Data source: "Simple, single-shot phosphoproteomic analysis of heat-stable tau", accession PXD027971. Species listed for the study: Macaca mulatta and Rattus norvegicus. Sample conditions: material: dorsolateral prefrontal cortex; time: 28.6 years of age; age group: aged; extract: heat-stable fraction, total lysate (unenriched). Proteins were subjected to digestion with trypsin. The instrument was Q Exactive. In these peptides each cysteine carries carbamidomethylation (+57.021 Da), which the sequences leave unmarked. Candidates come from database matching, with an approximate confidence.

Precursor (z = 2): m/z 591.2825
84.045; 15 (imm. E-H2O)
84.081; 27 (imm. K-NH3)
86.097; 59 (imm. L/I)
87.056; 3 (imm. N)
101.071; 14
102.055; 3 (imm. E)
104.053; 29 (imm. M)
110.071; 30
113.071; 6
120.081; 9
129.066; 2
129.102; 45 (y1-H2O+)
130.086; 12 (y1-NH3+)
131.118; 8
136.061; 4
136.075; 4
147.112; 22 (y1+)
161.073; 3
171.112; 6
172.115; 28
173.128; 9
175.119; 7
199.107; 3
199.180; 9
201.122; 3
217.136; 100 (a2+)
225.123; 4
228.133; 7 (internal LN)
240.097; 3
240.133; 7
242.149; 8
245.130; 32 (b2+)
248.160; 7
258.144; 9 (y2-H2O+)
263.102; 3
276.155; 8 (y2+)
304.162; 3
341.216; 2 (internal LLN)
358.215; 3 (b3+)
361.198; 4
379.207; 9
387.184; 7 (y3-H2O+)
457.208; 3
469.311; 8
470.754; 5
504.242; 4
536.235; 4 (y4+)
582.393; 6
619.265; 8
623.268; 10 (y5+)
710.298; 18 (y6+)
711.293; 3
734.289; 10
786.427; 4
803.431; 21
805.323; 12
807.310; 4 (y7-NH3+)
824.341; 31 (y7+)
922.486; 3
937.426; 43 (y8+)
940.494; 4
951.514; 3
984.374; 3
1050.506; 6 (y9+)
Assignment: MLLNSSMEEK
P(correct): 99%
PTMs: none
Formula: C48H84N12O18S2
Theoretical neutral mass: 1180.5468 Da
Error: +3.1 ppm
Explained intensity: 63%
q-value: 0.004
Neutral mass: 1180.550 Da
Order not fixed by the main ion series: M7-E8